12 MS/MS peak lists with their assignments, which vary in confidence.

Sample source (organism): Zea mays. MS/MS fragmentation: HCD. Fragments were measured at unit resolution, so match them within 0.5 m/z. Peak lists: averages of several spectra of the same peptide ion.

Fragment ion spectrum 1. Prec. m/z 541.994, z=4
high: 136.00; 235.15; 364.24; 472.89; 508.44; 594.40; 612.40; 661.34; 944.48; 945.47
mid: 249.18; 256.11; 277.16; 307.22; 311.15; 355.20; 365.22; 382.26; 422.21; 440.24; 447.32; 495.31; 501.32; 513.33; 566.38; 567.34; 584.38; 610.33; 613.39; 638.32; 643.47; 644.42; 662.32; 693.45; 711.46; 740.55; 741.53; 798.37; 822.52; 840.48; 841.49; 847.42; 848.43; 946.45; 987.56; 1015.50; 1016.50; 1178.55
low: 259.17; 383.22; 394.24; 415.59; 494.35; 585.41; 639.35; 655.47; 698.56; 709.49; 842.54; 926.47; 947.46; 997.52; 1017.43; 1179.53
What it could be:
1. HPFMVVEFYAPWC[Carbamidomethyl]GHC[Carbamidomethyl]K (confidence 0.99)
Fragment matches: immonium Y 136.00, b2 235.15, y2 307.22, b3-H2O 364.24, b3-H2O isotope 365.22, b3 382.26, b3 isotope 383.22, y7++ 472.89, b8++ 494.35, b4-H2O 495.31, y4 501.32, y8++ 508.44, b4 513.33, a5 584.38, b5-H2O 594.40, b5 612.40, b5 isotope 613.39, y5 661.34, y5 isotope 662.32, b6-H2O 693.45, b6 711.46, b7-H2O 822.52, b7 840.48, b7 isotope 841.49, y6 847.42, y6 isotope 848.43, y7-H2O 926.47, y7 944.48, y7 isotope 945.47, b8 987.56, y8 1015.50, y8 isotope 1016.50, y9 1178.55, y9 isotope 1179.53

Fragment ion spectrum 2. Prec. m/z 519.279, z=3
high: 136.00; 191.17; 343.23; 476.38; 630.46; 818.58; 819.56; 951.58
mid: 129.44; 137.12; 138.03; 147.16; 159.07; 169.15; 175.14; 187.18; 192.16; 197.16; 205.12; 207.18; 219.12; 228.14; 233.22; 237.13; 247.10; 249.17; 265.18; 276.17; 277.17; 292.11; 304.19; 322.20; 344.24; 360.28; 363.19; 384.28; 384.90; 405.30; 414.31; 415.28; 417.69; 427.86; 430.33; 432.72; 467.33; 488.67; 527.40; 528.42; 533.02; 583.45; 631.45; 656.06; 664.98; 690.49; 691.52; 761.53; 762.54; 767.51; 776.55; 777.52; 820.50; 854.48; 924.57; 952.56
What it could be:
1. GGIYTLPSHLSPSAR (confidence 0.98)
Fragment matches: immonium Y 136.00, y1 175.14, b3 or y2-H2O 228.14, y7++ 384.28, y8++ 427.86, y4 430.33, y9++ 476.38, y10++ 533.02, y11++ 583.45, y6 630.46, y6 isotope 631.45, b13++ or y12-H2O++ 656.06, y12++ 664.98, b14++ 691.52, y7 767.51, y8 854.48, y9 951.58, y9 isotope 952.56

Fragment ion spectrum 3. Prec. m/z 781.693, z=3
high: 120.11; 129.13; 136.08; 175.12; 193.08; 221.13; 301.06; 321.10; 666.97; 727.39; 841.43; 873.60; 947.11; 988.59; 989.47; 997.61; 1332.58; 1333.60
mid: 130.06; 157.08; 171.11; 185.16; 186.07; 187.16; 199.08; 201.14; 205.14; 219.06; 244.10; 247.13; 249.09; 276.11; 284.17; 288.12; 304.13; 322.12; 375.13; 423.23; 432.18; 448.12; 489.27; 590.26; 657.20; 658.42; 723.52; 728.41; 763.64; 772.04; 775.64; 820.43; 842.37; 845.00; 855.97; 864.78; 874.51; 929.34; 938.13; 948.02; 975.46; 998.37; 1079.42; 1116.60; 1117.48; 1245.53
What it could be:
1. GAGYTFGQ[Deamidated]DISEQFNHTNSLR (confidence 0.90)
Fragment matches: immonium F 120.11, b2 129.13, immonium Y 136.08, y1-H2O 157.08, y1 175.12, b3 186.07, y2 288.12, y3 375.13, b5-H2O 432.18, y4 489.27, y5 590.26, y11++ 666.97, y12++ 723.52, y6 727.39, y6 isotope 728.41, y13-H2O++ 772.04, y7 841.43, y7 isotope 842.37, y8 988.59, y8 isotope 989.47, y18++ 1079.42, y9 1116.60, y9 isotope 1117.48, y10 1245.53, y11 1332.58, y11 isotope 1333.60

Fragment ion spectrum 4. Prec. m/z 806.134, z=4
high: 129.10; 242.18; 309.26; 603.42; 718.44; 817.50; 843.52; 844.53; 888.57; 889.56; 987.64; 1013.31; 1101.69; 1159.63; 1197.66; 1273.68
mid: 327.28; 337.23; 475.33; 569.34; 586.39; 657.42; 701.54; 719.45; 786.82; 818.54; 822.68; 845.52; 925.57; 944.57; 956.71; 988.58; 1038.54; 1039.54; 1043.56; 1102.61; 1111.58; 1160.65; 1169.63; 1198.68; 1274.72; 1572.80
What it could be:
1. GPSIWDSFAHVPGNIAGNQNGDVAVDQYHR (confidence 0.99)
Fragment matches: b3 242.18, a4 327.28, b4-H2O 337.23, y3 475.33, y4-NH3 or y16+++ 586.39, y4 603.42, y12++ 701.54, y5 718.44, y5 isotope 719.45, y14++ 786.82, y6 817.50, y6 isotope 818.54, y15++ 822.68, y7 888.57, y7 isotope 889.56, y26+++ 956.71, y8 987.64, y8 isotope 988.58, y19++ 1013.31, y9 1102.61, y10 1159.63, y10 isotope 1160.65, a11 1169.63, b11 1197.66, b11 isotope 1198.68, y11 1273.68, y11 isotope 1274.72, y14 1572.80

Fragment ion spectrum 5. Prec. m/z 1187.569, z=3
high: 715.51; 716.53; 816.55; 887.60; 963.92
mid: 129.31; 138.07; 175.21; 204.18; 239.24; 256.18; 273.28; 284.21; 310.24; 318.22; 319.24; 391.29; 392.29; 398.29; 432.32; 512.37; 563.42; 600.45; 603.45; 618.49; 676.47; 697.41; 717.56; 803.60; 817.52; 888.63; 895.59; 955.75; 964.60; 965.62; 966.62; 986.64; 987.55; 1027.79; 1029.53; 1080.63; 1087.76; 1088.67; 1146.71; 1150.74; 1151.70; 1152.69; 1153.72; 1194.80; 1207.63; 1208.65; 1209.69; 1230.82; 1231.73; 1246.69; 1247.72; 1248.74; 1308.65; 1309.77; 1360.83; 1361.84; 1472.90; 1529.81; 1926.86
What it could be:
1. HTAPGVLSMAN[Deamidated]AGPNTNGSQFFIC[Carbamidomethyl]TVATPWLDGK (confidence 0.40)
2. HTAPGVLSMANAGPNTN[Deamidated]GSQFFIC[Carbamidomethyl]TVATPWLDGK (confidence 0.40)
3. HTAPGVLSMANAGPN[Deamidated]TNGSQFFIC[Carbamidomethyl]TVATPWLDGK (confidence 0.05)
4. HTAPGVLSMANAGPNTNGSQ[Deamidated]FFIC[Carbamidomethyl]TVATPWLDGK (confidence 0.05)
Too few site-determining ions to place the modification firmly.
Fragment matches, taking the likeliest candidate: y1-H2O 129.31, y2 or b4++ 204.18, b2 239.24, b3 310.24, y3 319.24, y4 432.32, b6 563.42, y5-H2O 600.45, y5 618.49, b7 676.47, y6-H2O 697.41, y6 715.51, y6 isotope 716.53, y7 816.55, y7 isotope 817.52, y8 887.60, y8 isotope 888.63, y17++ 963.92, b10 965.62, b10 isotope 966.62, y9 986.64, b21++ 1027.79, b11 1080.63, y10 1087.76, y10 isotope 1088.67, b12 1151.70, b12 isotope 1152.69, b13 1208.65, b13 isotope 1209.69, y11 1247.72, y11 isotope 1248.74, y12 1360.83, y12 isotope 1361.84

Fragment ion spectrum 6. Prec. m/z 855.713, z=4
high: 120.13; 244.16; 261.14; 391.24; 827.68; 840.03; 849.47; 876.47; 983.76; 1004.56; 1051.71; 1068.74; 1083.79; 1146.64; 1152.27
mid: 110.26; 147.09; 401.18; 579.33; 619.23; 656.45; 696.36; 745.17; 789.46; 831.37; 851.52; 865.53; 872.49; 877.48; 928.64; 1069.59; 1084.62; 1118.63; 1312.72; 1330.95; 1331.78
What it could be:
1. IFSHM[Oxidation]KPNSILGLSHGFLLGHLQSLGLDFPK (confidence 0.99)
Fragment matches: immonium H 110.26, immonium F 120.13, y1 147.09, y2 244.16, b2 261.14, y3 391.24, b16+++ 579.33, y5 619.23, y12++ or y18+++ 656.45, y7 789.46, b15-H2O++ or b15-NH3++ 831.37, b15++ 840.03, p-H2O++++ 851.52, y8 876.47, y8 isotope 877.48, y18++ 983.76, y9 1004.56, y20++ 1068.74, b20++ 1083.79, b21++ 1152.27, y25++ 1330.95

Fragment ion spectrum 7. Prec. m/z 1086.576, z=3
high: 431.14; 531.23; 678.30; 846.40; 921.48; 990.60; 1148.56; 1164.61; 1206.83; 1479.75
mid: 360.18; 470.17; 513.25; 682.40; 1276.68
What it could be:
1. KPAEDGQLVILAAGDKPLYDGM[Oxidation]IPAFDVLGK (confidence 0.60)
Fragment matches: b9++ 470.17, y5-H2O or a5 513.25, y5 531.23, y6 678.30, b14++ 682.40, y8 846.40, b9-NH3 921.48, b19++ 990.60, b11 1164.61, b23++ 1206.83

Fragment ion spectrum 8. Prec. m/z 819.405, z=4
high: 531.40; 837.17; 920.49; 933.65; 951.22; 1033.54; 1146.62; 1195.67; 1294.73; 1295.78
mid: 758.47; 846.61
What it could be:
1. GERDGNQYLIN[Deamidated]LIDSPGHVDFSSEVTAALR (confidence 0.80)
2. GERDGN[Deamidated]QYLINLIDSPGHVDFSSEVTAALR (confidence 0.05)
Too few site-determining ions to place the modification firmly.
Fragment matches, taking the likeliest candidate: y5 531.40, y16++ 837.17, y8 846.61, b8 920.49, y9 933.65, y18++ 951.22, b9 1033.54, b10 1146.62, y11 1195.67, y12 1294.73, y12 isotope 1295.78

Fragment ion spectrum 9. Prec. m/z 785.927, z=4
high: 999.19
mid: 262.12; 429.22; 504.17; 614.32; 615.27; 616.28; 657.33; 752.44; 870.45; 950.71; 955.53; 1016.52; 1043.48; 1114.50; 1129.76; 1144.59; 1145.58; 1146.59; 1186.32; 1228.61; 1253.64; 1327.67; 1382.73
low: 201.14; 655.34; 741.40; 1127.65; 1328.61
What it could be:
1. GKEVLSGVVFQPFEEIKGELALVPQSPDK (confidence 0.90)
Fragment matches: y2 262.12, y4-NH3 429.22, b6 614.32, b6 isotope 615.27, b8-H2O or y7-H2O 752.44, y17++ 950.71, y18++ 999.19, b10 1016.52, b21++ 1129.76, b11 1144.59, b11 isotope 1145.58, y21++ or b22++ 1186.32, y12 1253.64, b26-H2O++ 1382.73

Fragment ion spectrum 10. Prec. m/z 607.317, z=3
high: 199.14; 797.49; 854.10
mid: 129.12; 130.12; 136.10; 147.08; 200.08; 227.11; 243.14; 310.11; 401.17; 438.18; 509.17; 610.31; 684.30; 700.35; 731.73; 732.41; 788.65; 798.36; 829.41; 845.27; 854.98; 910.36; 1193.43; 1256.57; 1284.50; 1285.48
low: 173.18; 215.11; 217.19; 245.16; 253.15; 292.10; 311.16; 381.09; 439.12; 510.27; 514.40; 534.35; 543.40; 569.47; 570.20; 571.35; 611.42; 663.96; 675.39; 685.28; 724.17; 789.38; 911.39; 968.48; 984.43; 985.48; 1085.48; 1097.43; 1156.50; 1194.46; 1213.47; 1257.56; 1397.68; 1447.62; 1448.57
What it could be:
1. ILMLRPADGNETAGAYK (confidence 0.99)
Fragment matches: y1-H2O 129.12, immonium Y 136.10, y1 147.08, a2 199.14, b2 227.11, y2-H2O 292.10, y2 310.11, y3 381.09, y4 438.18, y4 isotope 439.12, y5 509.17, y5 isotope 510.27, y6 or b5-NH3 610.31, y13++ 675.39, y14++ 731.73, y15++ 797.49, y16++ 854.10, y9 910.36, y9 isotope 911.39, y12 1193.43, y12 isotope 1194.46

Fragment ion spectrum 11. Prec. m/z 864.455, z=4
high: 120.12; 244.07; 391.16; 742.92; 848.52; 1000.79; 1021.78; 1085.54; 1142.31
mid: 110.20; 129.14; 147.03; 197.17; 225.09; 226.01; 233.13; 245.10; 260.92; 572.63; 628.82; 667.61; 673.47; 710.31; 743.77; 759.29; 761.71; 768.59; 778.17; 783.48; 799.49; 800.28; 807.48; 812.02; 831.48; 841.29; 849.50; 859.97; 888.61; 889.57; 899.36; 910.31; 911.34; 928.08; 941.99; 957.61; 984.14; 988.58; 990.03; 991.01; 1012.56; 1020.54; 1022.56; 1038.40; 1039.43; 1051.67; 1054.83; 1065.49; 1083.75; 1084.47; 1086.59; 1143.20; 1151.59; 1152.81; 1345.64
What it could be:
1. IFSHM[Oxidation]KPN[Deamidated]SILGLSHGFLLGHLQSLGFDFPK (confidence 0.98)
Fragment matches: immonium F 120.12, y1 147.03, a2 233.13, y2 244.07, y3 391.16, y18+++ 667.61, y12++ 673.47, y6 710.31, y21+++ 761.71, y22+++ 799.49, b15-H2O++ 831.48, y16++ 888.61, y25+++ 899.36, y8 910.31, b18-H2O++ 990.03, y18++ 1000.79, y9 1038.40, y9 isotope 1039.43, b20++ 1084.47, y20++ 1085.54, y21++ 1142.31, y10 1151.59, b21++ 1152.81, y12 1345.64

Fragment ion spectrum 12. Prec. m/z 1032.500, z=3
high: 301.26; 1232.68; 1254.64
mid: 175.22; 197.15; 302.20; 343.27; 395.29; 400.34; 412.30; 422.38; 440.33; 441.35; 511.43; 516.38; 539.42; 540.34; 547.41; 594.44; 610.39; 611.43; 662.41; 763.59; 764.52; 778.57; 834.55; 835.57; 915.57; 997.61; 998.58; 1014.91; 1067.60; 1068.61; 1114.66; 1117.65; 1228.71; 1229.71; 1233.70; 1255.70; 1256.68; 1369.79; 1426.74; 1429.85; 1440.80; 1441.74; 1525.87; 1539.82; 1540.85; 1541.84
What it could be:
1. GPVENLADHLADPVNNNAWAYATN[Deamidated]FVPGK (confidence 0.90)
Fragment matches: y3 301.26, y4 400.34, y5 547.41, b6 610.39, b6 isotope 611.43, y6 662.41, y7 or b15-NH3++ 763.59, b8-H2O 778.57, y8 834.55, y8 isotope 835.57, b9-H2O 915.57, y9 997.61, y9 isotope 998.58, b19++ 1014.91, y10 1068.61, b11 1117.65, b12 1232.68, b12 isotope 1233.70, y11 1254.64, y11 isotope 1255.70, b15-NH3 1525.87